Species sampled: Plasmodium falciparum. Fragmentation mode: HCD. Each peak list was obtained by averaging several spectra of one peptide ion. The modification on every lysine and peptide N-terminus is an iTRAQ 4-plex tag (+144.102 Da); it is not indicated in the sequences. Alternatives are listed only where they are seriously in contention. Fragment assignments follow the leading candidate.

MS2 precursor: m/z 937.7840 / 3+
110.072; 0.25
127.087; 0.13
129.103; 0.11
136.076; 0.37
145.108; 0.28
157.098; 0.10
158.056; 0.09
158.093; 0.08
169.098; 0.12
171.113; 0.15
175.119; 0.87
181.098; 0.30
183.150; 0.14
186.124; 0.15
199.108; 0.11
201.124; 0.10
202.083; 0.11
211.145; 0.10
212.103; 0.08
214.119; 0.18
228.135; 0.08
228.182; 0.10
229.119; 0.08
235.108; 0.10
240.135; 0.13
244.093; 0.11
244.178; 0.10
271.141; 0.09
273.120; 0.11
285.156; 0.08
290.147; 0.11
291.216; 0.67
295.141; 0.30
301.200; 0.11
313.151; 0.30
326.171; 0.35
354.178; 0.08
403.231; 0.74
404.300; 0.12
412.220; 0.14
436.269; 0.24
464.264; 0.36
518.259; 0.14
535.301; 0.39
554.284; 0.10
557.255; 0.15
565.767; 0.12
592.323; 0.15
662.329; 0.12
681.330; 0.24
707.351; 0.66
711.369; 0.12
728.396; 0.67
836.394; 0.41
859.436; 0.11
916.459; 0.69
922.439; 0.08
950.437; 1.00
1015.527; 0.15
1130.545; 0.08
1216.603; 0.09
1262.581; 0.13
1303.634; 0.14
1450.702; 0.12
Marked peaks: 175.119 = y1, 290.147 = y2, 403.231 = y3, 518.259 = y4, 728.396 = y6, 859.436 = y7, 916.459 = y8, 1015.527 = y9, 1216.603 = y11, 1303.634 = y12, 1450.702 = y13, 244.178 = b1, 301.200 = b2, 464.264 = b3, 535.301 = b4, 592.323 = b5, 707.351 = b6, 836.394 = b7, 950.437 = b8, 1262.581 = b11, 158.093 = y1-NH3, 273.120 = y2-NH3, 711.369 = y6-NH3, 436.269 = a3, 922.439 = a8, 129.103 = int(VG-CO), 157.098 = int(VG), 171.113 = int(PT-CO), 181.098 = int(PT-H2O), 183.150 = int(PL-CO), 186.124 = int(NV-CO), 199.108 = int(PT), 201.124 = int(LD-CO), 202.083 = int(SN), 211.145 = int(PL), 212.103 = int(NP), 214.119 = int(NV), 229.119 = int(LD), 235.108 = int(YA), 244.093 = int(EN), 271.141 = int(NVG), 295.141 = int(NPT-H2O), 313.151 = int(NPT), 326.171 = int(PLD), 412.220 = int(PTNV), 554.284 = int(PLDLD), 136.076 = imm(Y), 145.108 = cleaved tag
Proposed sequence: VGYAGDENPTNVFSSNVGMPLDLDR
Certainty: confident
Runners-up: none found
Modified residues: only the fixed ones | Molecular formula: C118[13C]3H187N32[15N]O42S | Theoretical neutral mass: 2810.3303 Da | Intensity explained: 82%